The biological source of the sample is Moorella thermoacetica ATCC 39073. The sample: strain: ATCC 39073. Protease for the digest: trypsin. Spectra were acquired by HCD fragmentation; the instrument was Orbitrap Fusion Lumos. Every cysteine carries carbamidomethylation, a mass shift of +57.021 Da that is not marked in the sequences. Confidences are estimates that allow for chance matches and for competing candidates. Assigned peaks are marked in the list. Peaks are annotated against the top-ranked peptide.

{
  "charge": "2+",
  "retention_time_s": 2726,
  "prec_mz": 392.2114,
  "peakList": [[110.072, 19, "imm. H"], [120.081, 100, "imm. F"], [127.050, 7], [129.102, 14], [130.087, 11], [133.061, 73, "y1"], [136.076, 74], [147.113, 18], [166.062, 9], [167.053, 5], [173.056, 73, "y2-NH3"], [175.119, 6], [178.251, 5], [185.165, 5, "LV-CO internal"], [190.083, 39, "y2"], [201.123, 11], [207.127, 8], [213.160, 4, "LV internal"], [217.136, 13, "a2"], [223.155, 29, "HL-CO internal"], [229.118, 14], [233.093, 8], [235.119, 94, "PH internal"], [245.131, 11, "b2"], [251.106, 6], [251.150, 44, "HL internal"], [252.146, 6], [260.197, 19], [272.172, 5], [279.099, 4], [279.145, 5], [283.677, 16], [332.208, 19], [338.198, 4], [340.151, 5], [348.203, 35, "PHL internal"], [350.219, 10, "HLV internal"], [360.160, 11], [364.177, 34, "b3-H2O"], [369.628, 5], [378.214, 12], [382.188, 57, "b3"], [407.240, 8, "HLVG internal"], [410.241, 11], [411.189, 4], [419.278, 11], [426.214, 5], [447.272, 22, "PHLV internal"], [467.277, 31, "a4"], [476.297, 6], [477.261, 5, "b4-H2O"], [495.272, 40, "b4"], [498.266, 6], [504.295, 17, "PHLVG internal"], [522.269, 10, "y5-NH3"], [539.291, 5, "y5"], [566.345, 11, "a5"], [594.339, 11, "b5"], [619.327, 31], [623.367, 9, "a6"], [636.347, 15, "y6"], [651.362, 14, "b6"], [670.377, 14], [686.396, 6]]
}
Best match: FPHLVGN
Estimated probability: 0.98
Chemical formula: C37H54N10O9 | Calculated mass: 782.4075 Da | Observed mass: 782.408 Da | Order not fixed by the main ion series: none